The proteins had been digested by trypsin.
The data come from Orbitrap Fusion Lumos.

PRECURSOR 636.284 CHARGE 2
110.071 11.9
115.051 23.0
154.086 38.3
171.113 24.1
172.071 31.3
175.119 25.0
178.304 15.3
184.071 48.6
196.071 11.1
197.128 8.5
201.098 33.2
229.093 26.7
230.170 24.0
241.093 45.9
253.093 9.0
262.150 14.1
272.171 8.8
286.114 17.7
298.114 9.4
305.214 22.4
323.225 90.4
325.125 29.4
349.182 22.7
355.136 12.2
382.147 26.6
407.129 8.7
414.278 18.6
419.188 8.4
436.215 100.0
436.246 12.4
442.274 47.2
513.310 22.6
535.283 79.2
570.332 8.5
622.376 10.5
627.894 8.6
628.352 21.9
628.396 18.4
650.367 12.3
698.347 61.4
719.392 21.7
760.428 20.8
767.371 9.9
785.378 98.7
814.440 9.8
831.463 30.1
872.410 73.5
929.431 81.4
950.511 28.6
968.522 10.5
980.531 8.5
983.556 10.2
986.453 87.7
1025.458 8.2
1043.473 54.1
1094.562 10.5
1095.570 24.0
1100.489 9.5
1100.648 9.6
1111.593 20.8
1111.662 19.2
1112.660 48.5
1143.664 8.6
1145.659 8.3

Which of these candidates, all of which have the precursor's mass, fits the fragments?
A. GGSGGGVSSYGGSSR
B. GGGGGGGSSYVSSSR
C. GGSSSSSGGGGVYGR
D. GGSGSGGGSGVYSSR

The answer is GGGGGGGSSYVSSSR, option B. b and y ions that find a matching peak: 4 for A, 16 for B, 2 for C and 4 for D.

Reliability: confident
Explained peaks: y1+ at 175.12; y2+ at 262.15; y3+ at 349.18; y4+ at 436.22; y5+ at 535.28; y6+ at 698.35; y7+ at 785.38; y8+ at 872.41; y9+ at 929.43; y10+ at 986.45; y11+ at 1043.47; y12+ at 1100.49; b2+ at 115.05; b3+ at 172.07; b4+ at 229.09; b5+ at 286.11; y4-NH3+ at 419.19; y7-H2O+ at 767.37; y11-H2O+ at 1025.46; b6-H2O+ at 325.13; b7-H2O+ at 382.15; a4+ at 201.10